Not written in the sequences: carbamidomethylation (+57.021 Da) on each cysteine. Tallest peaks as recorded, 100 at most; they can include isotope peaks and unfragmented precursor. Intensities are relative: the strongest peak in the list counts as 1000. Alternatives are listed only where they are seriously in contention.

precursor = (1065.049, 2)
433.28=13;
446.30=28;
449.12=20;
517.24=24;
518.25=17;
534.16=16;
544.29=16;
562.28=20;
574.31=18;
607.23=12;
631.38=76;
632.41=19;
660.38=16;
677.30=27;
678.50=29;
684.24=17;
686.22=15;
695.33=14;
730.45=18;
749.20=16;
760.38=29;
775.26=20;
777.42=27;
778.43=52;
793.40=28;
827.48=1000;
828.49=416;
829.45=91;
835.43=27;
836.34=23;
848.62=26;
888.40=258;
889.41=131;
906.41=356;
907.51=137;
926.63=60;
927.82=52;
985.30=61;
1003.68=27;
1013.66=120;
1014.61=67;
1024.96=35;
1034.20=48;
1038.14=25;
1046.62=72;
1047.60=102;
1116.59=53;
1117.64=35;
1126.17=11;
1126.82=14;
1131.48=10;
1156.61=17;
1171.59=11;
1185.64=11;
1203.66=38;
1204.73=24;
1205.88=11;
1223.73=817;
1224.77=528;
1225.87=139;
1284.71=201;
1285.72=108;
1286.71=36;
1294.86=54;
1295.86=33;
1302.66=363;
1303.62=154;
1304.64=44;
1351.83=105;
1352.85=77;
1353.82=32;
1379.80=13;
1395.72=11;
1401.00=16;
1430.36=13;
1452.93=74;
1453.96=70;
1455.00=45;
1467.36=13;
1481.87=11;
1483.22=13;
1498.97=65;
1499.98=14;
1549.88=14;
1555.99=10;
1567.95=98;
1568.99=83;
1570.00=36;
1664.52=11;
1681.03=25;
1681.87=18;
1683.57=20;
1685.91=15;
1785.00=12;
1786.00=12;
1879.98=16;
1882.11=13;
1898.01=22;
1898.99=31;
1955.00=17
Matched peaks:
- y(4)+, 446.30
- y(5)+, 517.24
- y(7)+, 631.38
- y(8)+, 730.45
- y(9)+, 827.48
- y(10)+, 926.63
- y(11)+, 1013.66
- y(13)+, 1223.73
- y(14)+, 1294.86
- y(15)+, 1351.83
- y(16)+, 1452.93
- y(17)+, 1567.95
- y(18)+, 1681.03
- b(5)+, 562.28
- b(6)+, 677.30
- b(7)+, 778.43
- b(8)+, 835.43
- b(9)+, 906.41
- b(11)+, 1116.59
- b(12)+, 1203.66
- b(13)+, 1302.66
- b(20)+, 1898.01
- b(21)+, 1955.00
- b(7)-H2O+, 760.38
- b(9)-H2O+, 888.40
- b(13)-H2O+, 1284.71
- y(7)+ isotope, 632.41
- y(9)+ isotope, 828.49
- b(9)-H2O+ isotope, 889.41
- b(9)+ isotope, 907.51
- y(11)+ isotope, 1014.61
- b(11)+ isotope, 1117.64
- b(12)+ isotope, 1204.73
- y(13)+ isotope, 1224.77
- b(13)-H2O+ isotope, 1285.72
- y(14)+ isotope, 1295.86
- b(13)+ isotope, 1303.62
- y(15)+ isotope, 1352.85
- y(16)+ isotope, 1453.96
- y(17)+ isotope, 1568.99
- y(18)+ isotope, 1681.87
- b(20)+ isotope, 1898.99
Top candidate: GM[Dioxidation]EVIDTGAPLSVPVGGATLGR - 85%
Modified residues: dioxidation on M2
Matched intensity: 79%
Backbone bonds with an ion: 15 of 21
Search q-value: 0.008
Measured neutral mass: 2128.083 Da

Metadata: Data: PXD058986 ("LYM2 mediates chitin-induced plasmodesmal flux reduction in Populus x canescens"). The sample was prepared from Populus tremula x Populus alba. Recorded for this sample: strain: INRA 717-1B4; material: leaf; extract: chitin bead affinity pull-down, SDS-PAGE gel slice in-gel tryptic digest. The protease used was trypsin. The instrument was LTQ Orbitrap Velos. Low-resolution MS/MS; allow 0.5 m/z on fragment masses.